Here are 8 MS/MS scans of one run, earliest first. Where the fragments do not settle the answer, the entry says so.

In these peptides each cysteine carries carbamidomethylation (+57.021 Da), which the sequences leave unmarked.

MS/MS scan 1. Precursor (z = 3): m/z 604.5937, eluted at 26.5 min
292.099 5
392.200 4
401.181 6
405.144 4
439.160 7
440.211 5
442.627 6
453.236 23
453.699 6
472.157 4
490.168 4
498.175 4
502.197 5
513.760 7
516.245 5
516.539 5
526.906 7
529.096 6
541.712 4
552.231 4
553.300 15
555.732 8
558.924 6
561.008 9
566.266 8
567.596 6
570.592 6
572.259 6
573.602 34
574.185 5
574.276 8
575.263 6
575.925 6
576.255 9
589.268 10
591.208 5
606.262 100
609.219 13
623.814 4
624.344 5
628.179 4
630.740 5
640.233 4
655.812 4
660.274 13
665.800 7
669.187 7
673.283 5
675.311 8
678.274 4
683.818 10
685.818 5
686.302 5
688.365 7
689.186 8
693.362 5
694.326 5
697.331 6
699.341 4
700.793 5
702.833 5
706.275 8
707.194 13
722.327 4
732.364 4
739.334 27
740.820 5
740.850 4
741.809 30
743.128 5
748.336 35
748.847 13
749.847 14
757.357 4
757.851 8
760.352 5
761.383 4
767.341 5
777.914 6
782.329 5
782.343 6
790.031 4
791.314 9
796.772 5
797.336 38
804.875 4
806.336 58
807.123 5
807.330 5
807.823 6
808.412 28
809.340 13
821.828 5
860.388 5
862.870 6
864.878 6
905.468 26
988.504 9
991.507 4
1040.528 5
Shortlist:
#1 SLEGDHST[Phospho]PPSAYGSVK | 0.60
#2 SLEGDHS[Phospho]TPPSAYGSVK | 0.35
Precursor neutral mass: 1810.759 Da
Peak assignments under the best match: {"y5": 553.300, "y6 +A": 624.344, "y8 +PS": 808.412, "y9 +P": 905.468, "y9(2+)": 453.236, "y14(2+)": 741.809, "y15(2+) +E": 806.336, "y16(2+) +L": 862.870, "y7-18": 693.362, "y7-17": 694.326, "y10-98": 988.504, "y15-98(2+)": 757.357, "y15-18(2+)": 797.336, "b8-98": 809.340, "b9-98(2+)": 453.699, "int(PPSAY)": 516.245}

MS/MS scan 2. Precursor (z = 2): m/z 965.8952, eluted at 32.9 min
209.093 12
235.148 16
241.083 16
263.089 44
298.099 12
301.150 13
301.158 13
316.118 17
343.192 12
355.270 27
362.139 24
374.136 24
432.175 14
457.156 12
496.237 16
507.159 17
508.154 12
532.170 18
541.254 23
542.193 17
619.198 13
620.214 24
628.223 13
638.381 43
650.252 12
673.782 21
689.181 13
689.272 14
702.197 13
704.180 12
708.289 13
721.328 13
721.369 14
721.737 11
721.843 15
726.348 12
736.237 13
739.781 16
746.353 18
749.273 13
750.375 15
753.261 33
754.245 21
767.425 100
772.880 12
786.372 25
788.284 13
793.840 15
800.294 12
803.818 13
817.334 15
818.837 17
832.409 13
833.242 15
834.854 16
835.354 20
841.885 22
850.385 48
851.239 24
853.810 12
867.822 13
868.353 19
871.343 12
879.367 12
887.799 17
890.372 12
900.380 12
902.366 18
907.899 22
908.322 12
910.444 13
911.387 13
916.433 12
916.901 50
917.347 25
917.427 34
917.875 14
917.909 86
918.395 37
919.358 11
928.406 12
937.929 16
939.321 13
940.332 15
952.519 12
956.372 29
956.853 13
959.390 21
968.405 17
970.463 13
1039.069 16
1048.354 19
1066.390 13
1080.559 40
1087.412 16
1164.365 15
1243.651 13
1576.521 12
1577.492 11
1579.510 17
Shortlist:
#1 LLKPGEEPSEYT[Phospho]DEED | 0.45
Precursor neutral mass: 1929.776 Da
Peak assignments: {"y2 +ED": 263.089, "y4 +DE": 507.159, "y6 +YT[Phospho]": 851.239, "y9 +PSE": 1164.365, "y13": 1576.521, "b3 +LLK": 355.270, "b6 +PGE": 638.381, "b7 +E": 767.425, "b10 +PSE": 1080.559, "b14(2+)": 834.854, "y6-98": 753.261, "y9-98": 1066.390, "y14-98(2+)": 803.818, "b15-98(2+)": 850.385, "b15-18(2+)": 890.372, "precursor-98(2+)": 916.901, "b14(2+) isotope": 835.354}

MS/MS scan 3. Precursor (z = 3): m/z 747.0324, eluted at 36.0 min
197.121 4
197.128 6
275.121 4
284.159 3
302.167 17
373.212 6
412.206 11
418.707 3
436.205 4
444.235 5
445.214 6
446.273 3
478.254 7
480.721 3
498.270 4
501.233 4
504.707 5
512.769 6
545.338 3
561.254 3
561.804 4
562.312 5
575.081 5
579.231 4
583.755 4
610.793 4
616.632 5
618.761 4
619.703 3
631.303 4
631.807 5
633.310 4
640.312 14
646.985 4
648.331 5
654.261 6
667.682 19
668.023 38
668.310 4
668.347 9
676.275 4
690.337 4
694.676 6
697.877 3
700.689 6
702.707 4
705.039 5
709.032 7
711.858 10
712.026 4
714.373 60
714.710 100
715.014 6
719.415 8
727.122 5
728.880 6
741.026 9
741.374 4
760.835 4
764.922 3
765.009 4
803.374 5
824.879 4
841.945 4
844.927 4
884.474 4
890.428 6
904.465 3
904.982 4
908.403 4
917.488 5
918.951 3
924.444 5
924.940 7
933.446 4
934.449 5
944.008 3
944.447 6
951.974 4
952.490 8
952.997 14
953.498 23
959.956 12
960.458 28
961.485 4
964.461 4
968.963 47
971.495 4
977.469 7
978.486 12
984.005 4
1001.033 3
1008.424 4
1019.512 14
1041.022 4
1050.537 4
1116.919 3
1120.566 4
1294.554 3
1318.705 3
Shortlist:
#1 ASPPITHHS[Phospho]IVN[Deamidated]GQSSVLSAR | 0.50
Precursor neutral mass: 2238.075 Da
Peak assignments: {"y4": 446.273, "y5 +V": 545.338, "y7 +SS": 719.415, "y10 +N[Deamidated]GQ": 1019.512, "y19(2+)": 1041.022, "b9": 1008.424, "b10(2+) +I": 561.254, "b11(2+) +V": 610.793, "b12(2+) +N[Deamidated]": 668.310, "b14(2+) +GQ": 760.835, "y9-17(2+)": 444.235, "b8-18(2+)": 412.206, "b11-98(2+)": 561.804, "b14-98(2+)": 711.858, "b18-98(2+)": 904.982, "b20-98(2+)": 984.005, "precursor-98(3+)": 714.373, "precursor-18(3+)": 741.026, "precursor-98(3+) isotope": 714.710}

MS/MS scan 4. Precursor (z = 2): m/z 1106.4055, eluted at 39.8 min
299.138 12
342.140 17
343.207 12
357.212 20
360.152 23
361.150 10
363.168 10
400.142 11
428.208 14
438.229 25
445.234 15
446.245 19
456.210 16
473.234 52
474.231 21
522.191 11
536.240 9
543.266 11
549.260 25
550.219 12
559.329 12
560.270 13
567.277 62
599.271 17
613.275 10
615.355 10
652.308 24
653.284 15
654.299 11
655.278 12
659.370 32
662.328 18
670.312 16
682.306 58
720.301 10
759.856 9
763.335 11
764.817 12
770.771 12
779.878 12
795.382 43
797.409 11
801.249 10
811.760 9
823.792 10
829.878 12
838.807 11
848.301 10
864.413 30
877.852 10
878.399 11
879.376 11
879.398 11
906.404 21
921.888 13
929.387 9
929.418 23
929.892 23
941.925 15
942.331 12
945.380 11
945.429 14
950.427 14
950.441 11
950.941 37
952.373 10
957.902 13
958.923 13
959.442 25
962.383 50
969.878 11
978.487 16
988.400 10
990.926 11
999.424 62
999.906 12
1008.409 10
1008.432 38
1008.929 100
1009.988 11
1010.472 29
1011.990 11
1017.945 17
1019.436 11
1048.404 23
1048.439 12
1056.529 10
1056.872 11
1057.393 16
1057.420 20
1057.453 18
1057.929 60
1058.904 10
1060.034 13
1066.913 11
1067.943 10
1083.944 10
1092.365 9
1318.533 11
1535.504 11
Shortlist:
#1 TGSNISGAS[Phospho]S[Phospho]DIS[Phospho]LDEQYK | 0.50
#2 TGSNIS[Phospho]GASS[Phospho]DIS[Phospho]LDEQYK | 0.20
#3 TGSNIS[Phospho]GAS[Phospho]SDIS[Phospho]LDEQYK | 0.15
Protein: Oxysterol-binding protein 1 (OSBP, P22059)
Precursor neutral mass: 2210.796 Da
Peak assignments under the best match: {"y3 +QYK": 438.229, "y4 +E": 567.277, "y5 +D": 682.306, "y6 +L": 795.382, "y7 +S[Phospho]": 962.383, "b4": 360.152, "b5 +I": 473.234, "b6 +S": 560.270, "y4-18": 549.260, "y7-98": 864.413, "y8-18": 1057.453, "y15-98(2+)": 877.852, "b4-18": 342.140, "b5-17": 456.210, "b7-18": 599.271, "b8-18": 670.312, "precursor-98(2+)": 1057.420}

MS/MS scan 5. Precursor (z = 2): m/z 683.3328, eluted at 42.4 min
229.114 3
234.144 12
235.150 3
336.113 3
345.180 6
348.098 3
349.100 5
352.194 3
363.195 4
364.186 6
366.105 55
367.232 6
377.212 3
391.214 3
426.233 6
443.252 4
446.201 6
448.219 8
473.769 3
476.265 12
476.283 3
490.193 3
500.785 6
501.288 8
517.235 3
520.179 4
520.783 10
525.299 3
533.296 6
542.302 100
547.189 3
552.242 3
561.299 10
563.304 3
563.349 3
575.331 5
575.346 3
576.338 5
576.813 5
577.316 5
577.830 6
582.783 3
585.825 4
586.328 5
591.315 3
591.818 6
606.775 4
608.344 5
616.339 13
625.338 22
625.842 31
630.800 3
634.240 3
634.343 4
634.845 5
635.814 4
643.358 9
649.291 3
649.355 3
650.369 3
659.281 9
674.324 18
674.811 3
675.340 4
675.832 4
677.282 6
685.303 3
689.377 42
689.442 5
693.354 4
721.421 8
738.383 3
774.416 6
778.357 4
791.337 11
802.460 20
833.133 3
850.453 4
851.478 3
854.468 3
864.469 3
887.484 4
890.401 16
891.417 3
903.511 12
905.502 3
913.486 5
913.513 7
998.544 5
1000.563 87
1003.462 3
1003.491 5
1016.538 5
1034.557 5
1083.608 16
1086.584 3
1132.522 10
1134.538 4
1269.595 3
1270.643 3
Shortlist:
#1 PST[Phospho]PTINVLESK | 0.95
Modifications: phosphorylation on T3
Protein: Histone-lysine N-methyltransferase EZH2 (EZH2, Q15910)
Precursor neutral mass: 1364.651 Da
Peak assignments: {"y2 +SK": 234.144, "y4 +LE": 476.265, "y5 +V": 575.346, "y6 +N": 689.377, "y7 +I": 802.460, "y8 +T": 903.511, "y9 +P": 1000.563, "y9(2+)": 500.785, "b3 +PST[Phospho]": 366.105, "b6 +PTI": 677.282, "b7 +N": 791.337, "b8 +V": 890.401, "b9 +L": 1003.491, "b10 +E": 1132.522, "y3-18": 345.180, "y8-18(2+)": 443.252, "y10-98": 1083.608, "y10-98(2+)": 542.302, "y10-17(2+)": 582.783, "y11-98(2+)": 585.825, "b3-18": 348.098, "b6-18": 659.281, "b7-98": 693.354, "b9-98": 905.502, "b10-98": 1034.557, "a6": 649.291, "precursor-98(2+)": 634.343, "precursor-18(2+)": 674.324, "precursor-17(2+)": 674.811, "int(PTIN)": 426.233, "int(PTINV)": 525.299, "y11-98(2+) isotope": 586.328, "precursor-98(2+) isotope": 634.845}

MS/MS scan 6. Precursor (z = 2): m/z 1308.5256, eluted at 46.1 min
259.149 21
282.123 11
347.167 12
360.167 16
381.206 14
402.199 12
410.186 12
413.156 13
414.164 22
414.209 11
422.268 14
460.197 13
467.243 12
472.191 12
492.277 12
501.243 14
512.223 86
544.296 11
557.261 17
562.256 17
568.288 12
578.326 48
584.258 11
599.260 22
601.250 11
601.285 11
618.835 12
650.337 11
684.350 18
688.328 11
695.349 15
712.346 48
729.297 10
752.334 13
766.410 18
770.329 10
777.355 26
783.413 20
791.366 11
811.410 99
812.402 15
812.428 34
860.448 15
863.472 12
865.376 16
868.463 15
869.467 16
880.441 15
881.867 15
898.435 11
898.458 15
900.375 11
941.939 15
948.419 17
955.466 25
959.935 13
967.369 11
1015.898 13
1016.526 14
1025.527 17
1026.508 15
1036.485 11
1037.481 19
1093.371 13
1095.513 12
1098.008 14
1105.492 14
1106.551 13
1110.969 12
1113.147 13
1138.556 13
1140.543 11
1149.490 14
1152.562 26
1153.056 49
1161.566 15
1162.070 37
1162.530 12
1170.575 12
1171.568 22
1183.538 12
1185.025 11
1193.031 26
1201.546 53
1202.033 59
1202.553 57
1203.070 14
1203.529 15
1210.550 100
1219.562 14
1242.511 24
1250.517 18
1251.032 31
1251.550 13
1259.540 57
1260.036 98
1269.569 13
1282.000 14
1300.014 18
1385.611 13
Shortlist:
#1 HGSMVSLVSGAS[Phospho]GY[Phospho]SATSTSS[Phospho]FKK | 0.80
#2 HGSMVSLVSGAS[Phospho]GY[Phospho]SATSTS[Phospho]SFKK | 0.05
Protein: Ceramide transfer protein (CERT1, Q9Y5P4)
Precursor neutral mass: 2615.037 Da
Peak assignments under the best match: {"y3 +FKK": 422.268, "y6 +TSS[Phospho]": 777.355, "y9 +ATS": 1036.485, "b3 +HGS": 282.123, "b4 +M": 413.156, "b5 +V": 512.223, "b6 +S": 599.260, "b7 +L": 712.346, "b8 +V": 811.410, "b9 +S": 898.435, "b10 +G": 955.466, "b11 +A": 1026.508, "b13 +S[Phospho]G": 1250.517, "y5-98": 578.326, "y7-98": 766.410, "y8-17": 948.419, "y10-98": 1025.527, "y10-18": 1105.492, "b9-18": 880.441, "b12-98": 1095.513, "b13-98": 1152.562, "a7": 684.350, "a8": 783.413, "precursor-98(2+)": 1259.540, "precursor-17(2+)": 1300.014, "precursor-98(2+) isotope": 1260.036}

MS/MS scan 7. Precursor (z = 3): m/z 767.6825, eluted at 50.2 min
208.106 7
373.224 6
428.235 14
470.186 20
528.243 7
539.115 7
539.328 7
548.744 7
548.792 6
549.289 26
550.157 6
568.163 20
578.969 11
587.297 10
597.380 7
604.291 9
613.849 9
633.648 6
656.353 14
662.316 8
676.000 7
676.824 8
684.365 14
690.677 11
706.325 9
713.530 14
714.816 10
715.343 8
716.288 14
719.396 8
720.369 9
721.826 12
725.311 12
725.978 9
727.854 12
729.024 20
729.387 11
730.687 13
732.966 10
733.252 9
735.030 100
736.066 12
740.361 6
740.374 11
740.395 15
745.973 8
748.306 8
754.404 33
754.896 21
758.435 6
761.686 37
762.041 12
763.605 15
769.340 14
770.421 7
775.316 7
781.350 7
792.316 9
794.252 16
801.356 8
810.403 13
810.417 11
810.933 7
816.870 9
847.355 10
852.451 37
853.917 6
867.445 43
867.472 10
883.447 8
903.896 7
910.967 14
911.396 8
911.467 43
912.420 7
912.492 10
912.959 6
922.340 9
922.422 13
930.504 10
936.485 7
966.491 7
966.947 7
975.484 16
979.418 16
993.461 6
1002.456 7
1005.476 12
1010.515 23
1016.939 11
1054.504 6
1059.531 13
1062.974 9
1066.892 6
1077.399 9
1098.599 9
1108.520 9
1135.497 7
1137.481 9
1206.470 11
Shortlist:
#1 S[Phospho]PSESPEPWKPFPAVSPEPR | 0.75
#2 SPS[Phospho]ESPEPWKPFPAVSPEPR | 0.05
Precursor neutral mass: 2300.026 Da
Peak assignments under the best match: {"y6": 684.365, "y8 +PA": 852.451, "y10(2+) +PF": 548.792, "y13(2+) +PWK": 754.404, "y15(2+) +PE": 867.445, "y16(2+) +S": 910.967, "y17(2+) +E": 975.484, "b5": 568.163, "b7 +PE": 794.252, "b9 +PW": 1077.399, "b12(2+) +KPF": 725.311, "y14-17(2+)": 810.417, "y17-18(2+)": 966.491, "b5-98": 470.186, "b5-18": 550.157, "b9-98": 979.418, "precursor-98(3+)": 735.030, "precursor-18(3+)": 761.686, "int(KPF)": 373.224, "int(PWKPF)": 656.353}

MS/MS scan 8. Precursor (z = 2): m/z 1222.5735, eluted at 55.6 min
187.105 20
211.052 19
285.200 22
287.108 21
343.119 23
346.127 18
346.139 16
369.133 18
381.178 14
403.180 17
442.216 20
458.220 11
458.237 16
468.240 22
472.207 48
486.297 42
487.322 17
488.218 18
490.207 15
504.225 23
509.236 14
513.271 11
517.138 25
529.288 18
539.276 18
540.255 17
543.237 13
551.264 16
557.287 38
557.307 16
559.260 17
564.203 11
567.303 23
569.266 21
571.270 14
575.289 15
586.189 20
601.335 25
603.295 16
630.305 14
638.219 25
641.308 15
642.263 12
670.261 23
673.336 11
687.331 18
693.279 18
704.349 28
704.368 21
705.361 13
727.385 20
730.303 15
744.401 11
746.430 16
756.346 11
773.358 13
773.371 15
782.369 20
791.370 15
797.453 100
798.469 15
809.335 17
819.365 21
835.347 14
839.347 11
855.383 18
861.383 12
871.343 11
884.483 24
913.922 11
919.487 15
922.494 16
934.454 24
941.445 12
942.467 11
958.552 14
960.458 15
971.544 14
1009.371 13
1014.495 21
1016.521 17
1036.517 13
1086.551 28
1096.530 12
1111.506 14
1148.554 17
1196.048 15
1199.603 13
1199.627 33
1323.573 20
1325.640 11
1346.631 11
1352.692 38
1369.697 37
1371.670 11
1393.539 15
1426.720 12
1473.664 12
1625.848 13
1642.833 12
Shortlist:
#1 SSEVSLTSSVTS[Phospho]LDSSPVDLTPR | 0.90
#2 SSEVSLTSSVT[Phospho]SLDSSPVDLTPR | 0.10
Modifications: phosphorylation on S12
Protein: 5'-AMP-activated protein kinase catalytic subunit alpha-1 (PRKAA1, Q13131)
Precursor neutral mass: 2443.132 Da
Peak assignments under the best match: {"y4": 486.297, "y5 +D": 601.335, "y7 +PV": 797.453, "y8 +S": 884.483, "y10 +DS": 1086.551, "y11 +L": 1199.627, "b4": 403.180, "b5 +S": 490.207, "b6 +L": 603.295, "b7 +T": 704.349, "b8 +S": 791.370, "b14": 1473.664, "y13-98": 1369.697, "y16-98": 1642.833, "b5-18": 472.207, "b8-18": 773.371}

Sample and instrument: Sampled organism(s): Homo sapiens. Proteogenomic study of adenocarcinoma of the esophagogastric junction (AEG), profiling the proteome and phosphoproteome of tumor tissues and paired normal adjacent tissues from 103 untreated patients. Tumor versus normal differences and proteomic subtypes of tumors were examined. Cleavage enzyme: trypsin. MS/MS acquired on autoflex.